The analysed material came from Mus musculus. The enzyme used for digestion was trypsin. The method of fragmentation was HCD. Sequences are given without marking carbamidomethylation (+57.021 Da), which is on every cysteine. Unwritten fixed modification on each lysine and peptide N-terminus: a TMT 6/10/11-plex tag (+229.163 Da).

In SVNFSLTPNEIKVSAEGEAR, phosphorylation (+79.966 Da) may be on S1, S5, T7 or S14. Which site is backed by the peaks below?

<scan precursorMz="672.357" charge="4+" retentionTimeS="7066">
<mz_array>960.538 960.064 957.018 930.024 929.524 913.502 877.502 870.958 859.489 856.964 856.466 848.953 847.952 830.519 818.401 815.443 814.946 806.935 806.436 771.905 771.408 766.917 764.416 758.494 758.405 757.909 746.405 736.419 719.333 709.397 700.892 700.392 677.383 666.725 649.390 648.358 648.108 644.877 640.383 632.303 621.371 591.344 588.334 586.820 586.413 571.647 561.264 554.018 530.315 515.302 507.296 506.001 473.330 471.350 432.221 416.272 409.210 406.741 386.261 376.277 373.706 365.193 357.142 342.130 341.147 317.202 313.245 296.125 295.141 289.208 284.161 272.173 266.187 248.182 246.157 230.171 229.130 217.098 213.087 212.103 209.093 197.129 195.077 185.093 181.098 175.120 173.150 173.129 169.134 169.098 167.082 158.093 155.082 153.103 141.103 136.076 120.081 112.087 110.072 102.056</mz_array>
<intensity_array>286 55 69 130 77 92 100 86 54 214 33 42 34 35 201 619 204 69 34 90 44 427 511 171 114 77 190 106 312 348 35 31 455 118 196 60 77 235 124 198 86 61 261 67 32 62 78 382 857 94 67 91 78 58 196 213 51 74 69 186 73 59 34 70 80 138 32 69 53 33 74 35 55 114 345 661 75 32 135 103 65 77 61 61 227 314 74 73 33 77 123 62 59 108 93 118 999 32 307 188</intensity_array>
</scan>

T7 fits b5 at 764.416 and b6 at 877.502; the alternative, S5, fails to. The assignment to T7 agrees with b3 at 530.315, b4 at 677.383 and b5 at 764.416, while the assignment to S1 does not. What is seen for y9++ at 588.334, y11++ at 709.397 and y7 at 719.333 fits T7 and does not fit S14. The modification resides on T7; written in full, SVNFSLT(ph)PNEIKVSAEGEAR.

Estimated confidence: 99%
Matched peaks: imm. E (102.056), imm. R-NH3 (112.087), imm. F (120.081), y1-NH3 (158.093), y1 (175.120), internal PN (212.103), y2-NH3 (229.130), whole tag (230.171), y2 (246.157), a1 (289.208), b1 (317.202), internal PNE (341.147), b2 (416.272), y4 (432.221), internal IK (471.350), b3 (530.315), y5 (561.264), y9++ (588.334), y6 (632.303), y10++ (644.877), a4 (649.390), b4 (677.383), y11-H2O++ (700.392), y11-H2O++ M+1 (700.892), y11++ (709.397), y7 (719.333), a5 (736.419), b5-H2O (746.405), y12-NH3++ (757.909), y12-NH3++ M+1 (758.405), b5 (764.416), y13-NH3++ (806.436), y13++ (814.946), y8 (818.401), y14-H3PO4++ (856.466), b6-H2O (859.489), b6 (877.502), b7-H3PO4 (960.538)